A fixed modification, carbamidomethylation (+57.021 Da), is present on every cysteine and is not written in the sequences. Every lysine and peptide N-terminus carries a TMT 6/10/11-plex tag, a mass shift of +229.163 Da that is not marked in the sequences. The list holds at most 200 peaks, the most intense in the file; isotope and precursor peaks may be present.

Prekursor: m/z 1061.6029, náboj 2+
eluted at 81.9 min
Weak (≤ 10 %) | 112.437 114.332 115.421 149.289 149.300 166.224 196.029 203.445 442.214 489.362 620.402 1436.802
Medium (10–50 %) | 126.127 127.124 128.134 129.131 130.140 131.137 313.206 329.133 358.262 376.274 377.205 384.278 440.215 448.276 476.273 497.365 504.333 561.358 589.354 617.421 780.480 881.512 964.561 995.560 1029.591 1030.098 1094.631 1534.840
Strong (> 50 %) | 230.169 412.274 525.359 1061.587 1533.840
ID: M[Oxidation]VIPGGIDVNTYLQK - 99%
Elemental formula: C90[13C]8H162N20[15N]2O27S
Theoretical neutral mass: 2121.1910 Da
Explained intensity: 72%
Cleavages seen: 11 of 14
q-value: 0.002
Measured neutral mass: 2121.191 Da
Order taken from the database: G5-D8
Peak identities:
126.13: reporter ion
127.12: reporter ion
128.13: reporter ion
129.13: reporter ion
130.14: reporter ion
131.14: reporter ion
230.17: intact tag
358.26: y1-H2O
376.27: y1
377.21: b1
412.27: b2-CH4SO
440.22: internal PGGID
448.28: a2
476.27: b2
504.33: y2
525.36: b3-CH4SO
561.36: a3
589.35: b3
617.42: y3
780.48: y4
881.51: y5
964.56: b8-CH4SO
995.56: y6
1094.63: y7
1436.80: y11
1533.84: y12
1534.84: y12 iso1

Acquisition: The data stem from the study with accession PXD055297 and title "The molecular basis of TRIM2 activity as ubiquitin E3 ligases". Species listed for the study: Homo sapiens and Mus musculus. Recorded for this sample: method: TMT isobaric labelling, high pH reversed-phase fractionation, nanoLC-MS/MS DDA; fraction: fraction 7. The digest was prepared with trypsin. The method of fragmentation was HCD.